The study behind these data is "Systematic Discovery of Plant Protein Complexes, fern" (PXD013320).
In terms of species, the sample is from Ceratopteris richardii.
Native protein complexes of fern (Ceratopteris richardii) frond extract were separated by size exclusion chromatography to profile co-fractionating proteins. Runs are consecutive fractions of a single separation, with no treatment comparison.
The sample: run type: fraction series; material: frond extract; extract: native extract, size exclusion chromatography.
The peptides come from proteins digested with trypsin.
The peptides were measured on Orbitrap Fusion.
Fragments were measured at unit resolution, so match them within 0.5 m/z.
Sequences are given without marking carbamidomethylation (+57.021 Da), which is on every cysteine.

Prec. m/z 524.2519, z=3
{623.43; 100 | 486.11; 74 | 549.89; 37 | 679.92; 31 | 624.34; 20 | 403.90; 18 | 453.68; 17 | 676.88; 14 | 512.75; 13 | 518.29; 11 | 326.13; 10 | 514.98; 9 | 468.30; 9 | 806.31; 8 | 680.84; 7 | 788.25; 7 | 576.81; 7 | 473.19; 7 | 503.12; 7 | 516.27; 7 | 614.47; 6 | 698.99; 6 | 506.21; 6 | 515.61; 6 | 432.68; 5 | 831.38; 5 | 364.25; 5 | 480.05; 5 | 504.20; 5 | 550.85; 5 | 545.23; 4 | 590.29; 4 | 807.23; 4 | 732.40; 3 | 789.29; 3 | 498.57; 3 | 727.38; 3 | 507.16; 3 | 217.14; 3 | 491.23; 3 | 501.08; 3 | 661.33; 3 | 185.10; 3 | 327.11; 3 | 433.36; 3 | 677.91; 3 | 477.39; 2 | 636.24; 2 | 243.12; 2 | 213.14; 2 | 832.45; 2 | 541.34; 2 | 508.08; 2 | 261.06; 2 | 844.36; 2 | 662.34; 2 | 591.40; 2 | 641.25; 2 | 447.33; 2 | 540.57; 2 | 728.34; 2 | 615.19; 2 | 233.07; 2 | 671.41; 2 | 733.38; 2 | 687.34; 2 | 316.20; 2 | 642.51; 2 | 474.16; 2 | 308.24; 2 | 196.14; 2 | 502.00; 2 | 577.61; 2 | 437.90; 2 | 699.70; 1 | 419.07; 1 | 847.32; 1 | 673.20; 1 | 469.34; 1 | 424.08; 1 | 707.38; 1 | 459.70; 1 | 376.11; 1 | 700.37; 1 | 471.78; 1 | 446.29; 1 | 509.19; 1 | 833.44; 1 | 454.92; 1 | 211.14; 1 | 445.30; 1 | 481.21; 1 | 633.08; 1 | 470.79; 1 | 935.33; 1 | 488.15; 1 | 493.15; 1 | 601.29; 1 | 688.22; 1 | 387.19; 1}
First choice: DPIFYAHHSNVDR (confidence 0.99)
Modified residues: none
Calculated monoisotopic mass: 1569.7324 Da
Mass error: +0.9 ppm
Bonds covered: 10 of 12
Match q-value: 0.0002
Neutral mass: 1569.734 Da
What each peak is: {"a2+": 185.10, "b2+": 213.14, "b3+": 326.13, "y6++": 364.25, "y7++": 432.68, "y11+++": 453.68, "y8++": 468.30, "b4+": 473.19, "b4+ 13C": 474.16, "y12+++": 486.11, "b8++": 491.23, "y4+": 503.12, "precursor-H2O+++": 518.29, "y9++": 549.89, "y5+": 590.29, "y5+ 13C": 591.40, "y10++": 623.43, "b5+": 636.24, "y11++": 679.92, "b12++": 698.99, "y6+": 727.38, "b7+": 844.36}